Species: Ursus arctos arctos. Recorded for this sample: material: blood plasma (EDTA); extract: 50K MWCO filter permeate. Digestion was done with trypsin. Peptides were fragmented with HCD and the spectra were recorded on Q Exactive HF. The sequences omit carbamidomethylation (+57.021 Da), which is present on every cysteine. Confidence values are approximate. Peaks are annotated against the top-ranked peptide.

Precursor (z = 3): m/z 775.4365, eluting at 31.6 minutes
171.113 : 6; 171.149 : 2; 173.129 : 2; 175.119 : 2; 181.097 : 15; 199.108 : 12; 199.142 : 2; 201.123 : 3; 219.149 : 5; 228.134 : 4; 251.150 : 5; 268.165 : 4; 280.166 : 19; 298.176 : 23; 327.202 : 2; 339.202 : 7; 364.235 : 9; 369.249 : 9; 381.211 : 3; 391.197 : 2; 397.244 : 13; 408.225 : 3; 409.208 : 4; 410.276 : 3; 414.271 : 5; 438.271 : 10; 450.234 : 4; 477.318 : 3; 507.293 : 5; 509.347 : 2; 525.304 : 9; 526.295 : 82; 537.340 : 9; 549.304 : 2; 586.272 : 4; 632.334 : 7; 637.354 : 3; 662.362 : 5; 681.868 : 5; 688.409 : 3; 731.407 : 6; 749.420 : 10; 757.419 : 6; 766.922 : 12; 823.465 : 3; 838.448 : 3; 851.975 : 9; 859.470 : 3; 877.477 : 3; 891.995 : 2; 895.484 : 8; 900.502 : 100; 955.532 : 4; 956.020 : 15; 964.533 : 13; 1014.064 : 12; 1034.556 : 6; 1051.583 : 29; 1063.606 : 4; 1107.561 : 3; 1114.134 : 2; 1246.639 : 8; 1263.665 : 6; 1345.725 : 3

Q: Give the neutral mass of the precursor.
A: The neutral mass is 2323.288 Da, from (m/z − 1.00728) × 3.

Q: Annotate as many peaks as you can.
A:
175.119,y1 +R
586.272,y5
1051.583,y9
526.295,y9++
1263.665,y11 +PD
632.334,y11++
681.868,y12++ +V
731.407,y13++ +V
766.922,y14++ +A
823.465,y15++ +I
851.975,y16++ +G
900.502,y17++ +P
964.533,y18++ +Q
1014.064,y19++ +V
1063.606,y20++ +V
199.108,b2 +PT
298.176,b3 +V
397.244,b4 +V
525.304,b5 +Q
1034.556,y9-NH3
1246.639,y11-NH3
891.995,y17-NH3++
955.532,y18-H2O++
956.020,y18-NH3++
181.097,b2-H2O
280.166,b3-H2O
507.293,b5-H2O
171.113,a2
369.249,a4
173.129,int TV-CO
201.123,int TV
228.134,int VQ
268.165,int PGI
327.202,int VVQ
339.202,int PGIA
409.208,int VPDP
438.271,int PGIAV
537.340,int PGIAVV

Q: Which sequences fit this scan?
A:
1. PTVVQPGIAVVPDPVLRPCPGR: 99%

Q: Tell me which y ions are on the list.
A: y1, y5, y9, y11, y12, y13, y14, y15, y16, y17, y18, y19 and y20.

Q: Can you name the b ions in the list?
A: b2, b3, b4 and b5.

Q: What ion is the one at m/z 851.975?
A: m/z 851.975: y16++, the last 16 residues (GIAVVPDPVLRPCPGR), charge 2+.

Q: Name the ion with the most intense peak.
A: m/z: 900.502 | Ion: y17++ | Description: the last 17 residues (PGIAVVPDPVLRPCPGR), charge 2+